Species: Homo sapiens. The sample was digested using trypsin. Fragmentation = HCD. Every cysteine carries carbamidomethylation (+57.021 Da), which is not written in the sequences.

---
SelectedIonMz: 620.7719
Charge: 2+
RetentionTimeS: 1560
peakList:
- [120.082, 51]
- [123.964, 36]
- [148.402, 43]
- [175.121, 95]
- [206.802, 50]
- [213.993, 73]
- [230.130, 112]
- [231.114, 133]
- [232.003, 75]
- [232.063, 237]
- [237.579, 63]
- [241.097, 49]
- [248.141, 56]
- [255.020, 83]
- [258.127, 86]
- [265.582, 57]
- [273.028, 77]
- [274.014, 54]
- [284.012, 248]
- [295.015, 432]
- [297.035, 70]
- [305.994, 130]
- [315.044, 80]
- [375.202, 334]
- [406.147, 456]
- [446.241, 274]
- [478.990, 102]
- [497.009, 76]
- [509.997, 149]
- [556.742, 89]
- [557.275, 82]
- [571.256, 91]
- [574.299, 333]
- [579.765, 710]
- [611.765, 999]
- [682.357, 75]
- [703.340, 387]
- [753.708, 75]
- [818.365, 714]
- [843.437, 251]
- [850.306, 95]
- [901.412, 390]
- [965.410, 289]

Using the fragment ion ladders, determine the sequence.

At charge 2+, a precursor m/z of 620.7719 gives a neutral mass of 1239.529 Da.

y series, read from the C-terminus, starting from water plus a proton (19.018):
y1 175.121: +156.103 = R
y3 375.202: +200.081 = a gap that may be A + E (this step gives no order)
y4 446.241: +71.039 = A
y5 574.299: +128.058 = Q
y6 703.340: +129.041 = E
y7 818.365: +115.025 = D
y8 965.410: +147.045 = M(+15.99)
Delta (MH+ - last y): 275.13 = a gap that may be F + Q, or K + M(+15.99) (this step gives no order)

The steps fix (275.13 Da)M(ox)DEQA(200.081 Da)R, where a mass stands for residues that they leave open.

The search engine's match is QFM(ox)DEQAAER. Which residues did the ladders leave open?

275.13 Da is QF, whose residues add up to 275.127.
200.081 Da is AE, whose residues add up to 200.080.
Whole peptide: calculated 1239.519 Da, measured 1239.529.

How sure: 0.99
Ion assignments:
p-H2O^2: 611.765
y7: 818.365
b3-NH3: 406.147
y8-CH4SO: 901.412
y6: 703.340
y3: 375.202
y5: 574.299
y8: 965.410
y4: 446.241
y1: 175.121
y9^2: 556.742
b2-H2O: 258.127
y5-NH3: 557.275
a2: 248.141
Imm-F: 120.082